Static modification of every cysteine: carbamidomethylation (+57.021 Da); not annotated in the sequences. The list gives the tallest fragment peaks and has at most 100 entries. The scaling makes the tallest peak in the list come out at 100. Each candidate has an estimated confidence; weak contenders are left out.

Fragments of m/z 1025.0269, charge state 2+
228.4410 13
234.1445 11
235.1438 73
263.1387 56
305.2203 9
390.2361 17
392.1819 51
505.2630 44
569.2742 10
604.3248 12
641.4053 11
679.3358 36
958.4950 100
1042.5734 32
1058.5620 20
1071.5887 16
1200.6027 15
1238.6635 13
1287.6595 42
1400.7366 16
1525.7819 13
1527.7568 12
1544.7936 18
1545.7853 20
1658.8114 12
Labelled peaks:
234.1445  y2
390.2361  y4
604.3248  y6
958.4950  y9
1071.5887  y10
1200.6027  y11
1287.6595  y12
1400.7366  y13
263.1387  b2
392.1819  b3
505.2630  b4
1544.7936  b14
1527.7568  y15-NH3
235.1438  a2
569.2742  int(PAWVD)
1545.7853  b14 iso1
Interpretation: YVELGSISELPAWVDGVSK
Posterior probability: 99%
Chemical formula: C94H145N21O30
Calculated mass: 2048.0466 Da
Explained intensity: 76%
Backbone bonds with an ion: 12 of 18
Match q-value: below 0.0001
From protein: HAD superfamily hydrolase (CCNA_02908, A0A0H3CAA1)
Location: 215-233
Order taken from the database: Y1-V2, G5-S6, P11-W13, G16-V17, S18-K19

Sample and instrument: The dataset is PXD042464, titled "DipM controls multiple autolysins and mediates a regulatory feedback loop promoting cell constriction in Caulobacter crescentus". Sample species: Caulobacter vibrioides. Experimental condition: strain: NA1000 derivative; material: cells; extract: anti-FLAG co-immunoprecipitation after formaldehyde crosslinking. The peptides result from digestion with trypsin. The spectra come from Q Exactive Plus, and fragmentation was by HCD.